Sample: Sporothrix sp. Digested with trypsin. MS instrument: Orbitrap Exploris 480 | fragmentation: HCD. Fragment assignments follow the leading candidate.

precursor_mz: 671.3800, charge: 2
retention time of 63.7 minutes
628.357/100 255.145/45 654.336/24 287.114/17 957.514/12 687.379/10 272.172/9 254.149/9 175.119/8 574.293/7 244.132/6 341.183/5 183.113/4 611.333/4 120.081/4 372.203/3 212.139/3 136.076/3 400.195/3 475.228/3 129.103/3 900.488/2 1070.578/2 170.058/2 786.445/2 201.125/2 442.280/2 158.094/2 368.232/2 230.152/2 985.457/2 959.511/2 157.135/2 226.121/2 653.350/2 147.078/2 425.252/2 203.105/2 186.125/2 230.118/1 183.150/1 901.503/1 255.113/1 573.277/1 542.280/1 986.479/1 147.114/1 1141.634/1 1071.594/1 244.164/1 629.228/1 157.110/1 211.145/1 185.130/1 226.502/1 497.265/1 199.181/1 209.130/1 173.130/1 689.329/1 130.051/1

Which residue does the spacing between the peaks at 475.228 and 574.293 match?
Subtraction gives 99.065, which matches the residue mass of valine (V) (99.068).

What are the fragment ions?
y1 175.119, y4 475.228, y5 574.293, y6 687.379, y7 786.445, y8 900.488, y9 957.514, y11 1141.634, b2 201.125, y1-H2O 157.110, y1-NH3 158.094, b2-H2O 183.113, b3-H2O 254.149, a2 173.130, a3 244.164

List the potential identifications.
LSALGNVIVANDR
Certainty: confident

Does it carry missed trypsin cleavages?
No, none.

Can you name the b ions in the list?
b2.